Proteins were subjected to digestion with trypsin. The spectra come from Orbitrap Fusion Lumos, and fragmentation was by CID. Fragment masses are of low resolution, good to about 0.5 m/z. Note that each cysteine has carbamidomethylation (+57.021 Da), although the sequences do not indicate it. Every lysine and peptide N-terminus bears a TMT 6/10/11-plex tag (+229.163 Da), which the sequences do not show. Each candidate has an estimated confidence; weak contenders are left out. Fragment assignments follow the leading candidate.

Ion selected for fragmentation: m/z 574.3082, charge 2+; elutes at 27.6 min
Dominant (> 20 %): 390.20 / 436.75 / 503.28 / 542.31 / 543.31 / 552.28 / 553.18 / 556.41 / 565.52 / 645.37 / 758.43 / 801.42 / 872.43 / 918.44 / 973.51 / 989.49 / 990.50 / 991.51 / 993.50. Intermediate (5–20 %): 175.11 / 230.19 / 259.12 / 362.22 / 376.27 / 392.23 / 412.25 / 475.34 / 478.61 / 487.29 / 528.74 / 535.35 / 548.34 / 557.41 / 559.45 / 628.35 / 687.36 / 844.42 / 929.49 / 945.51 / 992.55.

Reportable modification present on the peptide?
No, nothing to report.

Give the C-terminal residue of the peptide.
R, arginine.

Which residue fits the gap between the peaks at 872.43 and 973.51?
Delta = 101.08; match: threonine (T) (residue mass 101.05).

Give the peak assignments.
175.11 -> y1 +R, 548.34 -> y5, 645.37 -> y6 +P, 758.43 -> y7 +L, 390.20 -> b1 +C, 503.28 -> b2 +L, 687.36 -> b4 +PS, 801.42 -> b5 +N, 872.43 -> b6 +A, 973.51 -> b7 +T, 259.12 -> y2-NH3, 628.35 -> y6-NH3, 362.22 -> a1, 475.34 -> a2, 844.42 -> a6, 945.51 -> a7, 565.52 -> prec-H2O 2+

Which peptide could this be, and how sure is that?
1. CLPSNATR [99%]

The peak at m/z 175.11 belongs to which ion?
The annotation at m/z 175.11 is y1, which stands for the last residue (R), charge 1+.

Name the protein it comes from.
Phospholipase D2 (PLD2, O14939), residues 863 to 870.

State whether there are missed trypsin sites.
None.

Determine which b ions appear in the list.
b1, b2, b4, b5, b6 and b7.